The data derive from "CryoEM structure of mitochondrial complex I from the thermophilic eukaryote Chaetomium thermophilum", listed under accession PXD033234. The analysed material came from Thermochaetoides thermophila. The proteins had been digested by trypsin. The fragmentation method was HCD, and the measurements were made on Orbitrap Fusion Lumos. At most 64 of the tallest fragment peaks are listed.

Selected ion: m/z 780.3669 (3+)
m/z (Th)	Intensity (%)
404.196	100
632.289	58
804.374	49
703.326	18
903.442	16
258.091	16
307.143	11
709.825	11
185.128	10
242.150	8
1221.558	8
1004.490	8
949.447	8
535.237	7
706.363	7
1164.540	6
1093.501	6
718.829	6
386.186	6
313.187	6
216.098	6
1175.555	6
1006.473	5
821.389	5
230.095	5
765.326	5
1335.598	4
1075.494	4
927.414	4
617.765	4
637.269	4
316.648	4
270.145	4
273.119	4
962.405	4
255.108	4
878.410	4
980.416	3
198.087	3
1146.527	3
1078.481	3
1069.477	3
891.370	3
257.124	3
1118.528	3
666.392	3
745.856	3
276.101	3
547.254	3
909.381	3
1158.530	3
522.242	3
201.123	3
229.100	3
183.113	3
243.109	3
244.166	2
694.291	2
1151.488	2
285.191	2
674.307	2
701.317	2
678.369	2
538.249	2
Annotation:
183.113,TV-H2O internal
185.128,b2
198.087,NT-H2O internal
201.123,TV internal
216.098,NT internal
229.100,PM internal
230.095,PC[Carbamidomethyl]-CO internal
242.150,b3
243.109,AGN internal
255.108,GNT-H2O internal
257.124,QQ internal
258.091,PC[Carbamidomethyl] internal
270.145,TAP internal
273.119,GNT internal
285.191,a4
307.143,y2
313.187,b4
316.648,y5++
386.186,y3-H2O
404.196,y3
535.237,y4
538.249,b12-H2O++
547.254,b12++
632.289,y5
678.369,a7
703.326,y6
706.363,b7
709.825,b16-H2O++
718.829,b16++
804.374,y7
821.389,b8
878.410,b9
903.442,y8
949.447,b10
1004.490,y9
1006.473,b11
1069.477,y22-NH3++
1075.494,b12-H2O
1093.501,b12
1118.528,y10
1146.527,b13-H2O
1158.530,y11-NH3
1164.540,b13
1175.555,y11
1221.558,b14
1335.598,b15
Leading candidate: ALGAQQHDGAGSAGNTVTAPMPC[Carbamidomethyl]K
Match probability: 99%
PTMs: carbamidomethylation on C23
Chemical formula: C95H155N31O34S2
Calculated monoisotopic mass: 2338.0794 Da
Precursor error: -0.2 ppm
Intensity explained: 89%
Bonds covered: 19 of 23
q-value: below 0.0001
Protein match: Acetyl-CoA hydrolase (CTHT_0015140, G0S1X1)
Species: Chaetomium thermophilum
Stretches of unproven order: A1-L2, Q5-H7, C23-K24